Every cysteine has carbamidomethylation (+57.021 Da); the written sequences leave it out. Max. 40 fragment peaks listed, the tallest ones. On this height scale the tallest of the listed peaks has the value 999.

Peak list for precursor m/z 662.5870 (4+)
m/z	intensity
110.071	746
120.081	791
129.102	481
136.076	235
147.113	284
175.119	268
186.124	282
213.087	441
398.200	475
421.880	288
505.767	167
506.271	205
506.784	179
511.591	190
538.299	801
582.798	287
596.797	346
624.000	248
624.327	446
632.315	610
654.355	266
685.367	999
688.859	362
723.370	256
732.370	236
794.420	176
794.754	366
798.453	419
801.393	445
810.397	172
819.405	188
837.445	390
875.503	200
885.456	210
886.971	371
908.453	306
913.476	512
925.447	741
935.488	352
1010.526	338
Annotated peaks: 175.119 y1; 538.299 y4; 685.367 y5; 798.453 y6; 913.476 y7; 1010.526 y8; 505.767 y8²⁺; 908.453 b8; 596.797 b10²⁺; 398.200 b10³⁺; 632.315 b11²⁺; 421.880 b11³⁺; 688.859 b12²⁺; 732.370 b13²⁺; 819.405 b15²⁺; 925.447 b17²⁺; 723.370 b13-H2O²⁺; 810.397 b15-H2O²⁺; 213.087 int. PD; 110.071 imm H; 120.081 imm F; 136.076 imm Y; 506.271 y8²⁺ M+1
Sequence: ERSLLHGDFHALSSSPDLFSYIR [very strong, 99%]
Mods: none
Monoisotopic mass: 2646.3190 Da
Precursor mass error: -0.1 ppm
Matched intensity: 66%
Cleavages seen: 11 of 22
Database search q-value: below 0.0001
Taxon: Mus musculus
Order not fixed by the main ion series: E1-D8, F9-H10, S20-I22

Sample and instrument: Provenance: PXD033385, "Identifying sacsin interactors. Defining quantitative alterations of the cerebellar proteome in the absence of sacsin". Species listed for the study: Homo sapiens and Mus musculus. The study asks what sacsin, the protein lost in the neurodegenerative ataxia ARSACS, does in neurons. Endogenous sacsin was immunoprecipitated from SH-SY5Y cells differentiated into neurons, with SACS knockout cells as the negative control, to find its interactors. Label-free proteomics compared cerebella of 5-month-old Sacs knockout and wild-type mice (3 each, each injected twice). Experimental condition: strain: C57BL/6; material: cerebellum; genotype: wild type; extract: whole tissue lysate (8 M urea); method: Orbitrap Exploris 480. The sample was digested using trypsin. The method of fragmentation was HCD.